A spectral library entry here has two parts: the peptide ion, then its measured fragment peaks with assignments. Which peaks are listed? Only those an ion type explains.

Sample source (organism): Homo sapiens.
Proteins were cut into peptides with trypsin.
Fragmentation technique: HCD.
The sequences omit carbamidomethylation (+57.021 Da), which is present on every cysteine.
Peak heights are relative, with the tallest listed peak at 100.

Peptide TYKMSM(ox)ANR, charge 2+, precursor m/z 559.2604
136.076 14 imm(Y)
158.093 5 y1-NH3
175.119 18 y1
237.124 100 a2
265.119 15 b2
289.163 3 y2
292.164 6 int(YK)
360.199 6 y3
393.215 4 b3
395.206 28 y7-CH4SO++
418.693 12 y7-NH3++
427.206 62 y7++
443.234 4 y4-CH4SO
508.736 15 y8++
524.255 12 b4
527.259 31 precursor-CH4SO++
530.269 30 y5-CH4SO
594.267 45 y5
661.307 56 y6-CH4SO
725.307 71 y6
789.403 41 y7-CH4SO
853.405 42 y7
Reliability: 99%

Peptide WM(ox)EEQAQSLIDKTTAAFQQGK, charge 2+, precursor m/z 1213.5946
129.102 34 y1-H2O
159.091 61 imm(W)
204.134 40 y2
270.123 30 b2-CH4SO
277.085 25 int(M(ox)E)
314.182 45 y3-H2O
315.166 63 y3-NH3
332.192 92 y3
334.121 95 b2
399.166 25 b3-CH4SO
406.127 25 int(M(ox)EE)
442.240 36 y4-H2O
443.223 64 y4-NH3
460.251 60 y4
463.163 52 b3
528.207 21 b4-CH4SO
592.206 45 b4
607.319 100 y5
678.356 84 y6
720.264 26 b5
727.303 24 b6-CH4SO
749.395 49 y7
791.301 28 b6
850.440 49 y8
951.488 61 y9
1079.583 59 y10
1181.585 53 precursor-CH4SO++
1194.609 73 y11
1307.693 48 y12
1420.777 31 y13
1507.809 60 y14
1618.847 23 y15-NH3
1635.868 23 y15
1706.903 32 y16
Reliability: 99%